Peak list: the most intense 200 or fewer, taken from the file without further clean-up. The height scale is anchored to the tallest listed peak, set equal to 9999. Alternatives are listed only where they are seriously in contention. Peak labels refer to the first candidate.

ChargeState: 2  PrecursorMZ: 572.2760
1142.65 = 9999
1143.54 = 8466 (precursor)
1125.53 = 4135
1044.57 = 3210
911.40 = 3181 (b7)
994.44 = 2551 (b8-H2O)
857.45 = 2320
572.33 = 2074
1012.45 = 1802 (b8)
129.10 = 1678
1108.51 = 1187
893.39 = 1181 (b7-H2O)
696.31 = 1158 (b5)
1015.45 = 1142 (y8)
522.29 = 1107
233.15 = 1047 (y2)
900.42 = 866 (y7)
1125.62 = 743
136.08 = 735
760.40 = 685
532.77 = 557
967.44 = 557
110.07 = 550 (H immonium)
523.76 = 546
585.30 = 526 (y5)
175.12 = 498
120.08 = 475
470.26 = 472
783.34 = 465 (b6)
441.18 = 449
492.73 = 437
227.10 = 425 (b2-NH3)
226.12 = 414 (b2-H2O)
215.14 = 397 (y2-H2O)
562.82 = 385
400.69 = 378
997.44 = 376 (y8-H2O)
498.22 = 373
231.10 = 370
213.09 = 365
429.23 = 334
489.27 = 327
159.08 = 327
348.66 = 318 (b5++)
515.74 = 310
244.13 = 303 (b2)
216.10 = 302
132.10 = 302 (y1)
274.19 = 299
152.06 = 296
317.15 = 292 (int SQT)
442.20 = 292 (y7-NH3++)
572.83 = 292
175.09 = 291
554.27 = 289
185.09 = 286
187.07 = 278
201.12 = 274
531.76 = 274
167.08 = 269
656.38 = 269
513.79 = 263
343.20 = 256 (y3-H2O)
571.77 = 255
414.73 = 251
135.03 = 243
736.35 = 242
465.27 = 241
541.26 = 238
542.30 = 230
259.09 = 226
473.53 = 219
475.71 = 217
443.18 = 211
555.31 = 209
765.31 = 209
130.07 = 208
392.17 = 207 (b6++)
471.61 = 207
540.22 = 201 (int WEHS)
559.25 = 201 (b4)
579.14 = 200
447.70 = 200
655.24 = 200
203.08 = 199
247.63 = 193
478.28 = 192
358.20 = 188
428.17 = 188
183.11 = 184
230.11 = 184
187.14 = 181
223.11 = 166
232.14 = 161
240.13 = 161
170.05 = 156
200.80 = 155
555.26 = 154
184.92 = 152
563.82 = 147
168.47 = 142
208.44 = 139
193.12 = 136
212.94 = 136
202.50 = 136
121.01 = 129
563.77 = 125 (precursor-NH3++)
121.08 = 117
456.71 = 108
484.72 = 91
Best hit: KDWEHSQTL
How sure: secure
Modified residues: none; Formula: C50H74N14O17; Share of listed intensity explained: 37%; Bond coverage: 7 of 8; Protein match: Macrophage scavenger receptor types I and II (MSR1, P21757); Residues: 257-265; Protein's organism: Homo sapiens

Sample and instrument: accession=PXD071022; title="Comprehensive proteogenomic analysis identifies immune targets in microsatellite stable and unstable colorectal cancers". Organism: Homo sapiens. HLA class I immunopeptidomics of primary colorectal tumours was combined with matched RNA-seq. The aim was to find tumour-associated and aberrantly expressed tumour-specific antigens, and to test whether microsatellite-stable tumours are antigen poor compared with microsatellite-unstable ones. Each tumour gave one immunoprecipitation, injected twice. Sample details: material: primary tumor tissue (colon); clinical group: colorectal adenocarcinoma; extract: HLA class I peptides (W6/32 immunoprecipitation). Digestion protocol: none (no protease). The spectra were recorded on Orbitrap Ascend.